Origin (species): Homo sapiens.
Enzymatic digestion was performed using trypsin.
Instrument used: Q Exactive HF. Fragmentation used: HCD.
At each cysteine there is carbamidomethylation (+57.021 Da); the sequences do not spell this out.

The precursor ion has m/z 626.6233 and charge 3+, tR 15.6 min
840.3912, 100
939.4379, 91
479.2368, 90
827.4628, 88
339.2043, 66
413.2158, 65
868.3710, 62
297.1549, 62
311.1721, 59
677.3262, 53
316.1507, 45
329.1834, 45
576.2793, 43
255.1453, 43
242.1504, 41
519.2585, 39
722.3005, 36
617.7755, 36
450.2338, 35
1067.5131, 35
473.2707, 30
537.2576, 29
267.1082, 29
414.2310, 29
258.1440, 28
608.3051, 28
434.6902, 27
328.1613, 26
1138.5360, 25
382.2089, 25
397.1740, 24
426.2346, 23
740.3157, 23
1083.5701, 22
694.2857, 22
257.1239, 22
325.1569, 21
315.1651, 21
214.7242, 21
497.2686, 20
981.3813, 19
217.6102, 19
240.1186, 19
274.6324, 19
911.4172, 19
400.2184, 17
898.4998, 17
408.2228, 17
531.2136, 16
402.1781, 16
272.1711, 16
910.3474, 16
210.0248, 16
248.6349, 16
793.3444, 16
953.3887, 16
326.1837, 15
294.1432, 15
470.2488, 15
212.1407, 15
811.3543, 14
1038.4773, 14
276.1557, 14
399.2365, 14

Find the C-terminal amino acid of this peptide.
Lysine, written K.

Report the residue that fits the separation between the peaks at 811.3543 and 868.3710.
Gap: 57.0167 | Match: glycine (G) | Residue mass: 57.0215

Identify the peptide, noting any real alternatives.
HGK[+42.0106]NCTAGAVYTYHEK (prob. 98%)

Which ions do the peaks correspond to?
840.3912 y6
939.4379 p^2
479.2368 b4
413.2158 y3
868.3710 b8
677.3262 y5
576.2793 y4
722.3005 b6-H2O
1067.5131 y9
258.1440 y2-H2O
434.6902 b8^2
397.1740 b7-H2O^2
740.3157 b6
240.1186 b4^2
402.1781 internal TYH
793.3444 b7-H2O
811.3543 b7
1038.4773 b10
276.1557 y2

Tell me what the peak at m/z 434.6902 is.
Ion: b8^2. m/z: 434.6902. Corresponds to the first 8 residues (HGKNCTAG), charge 2+.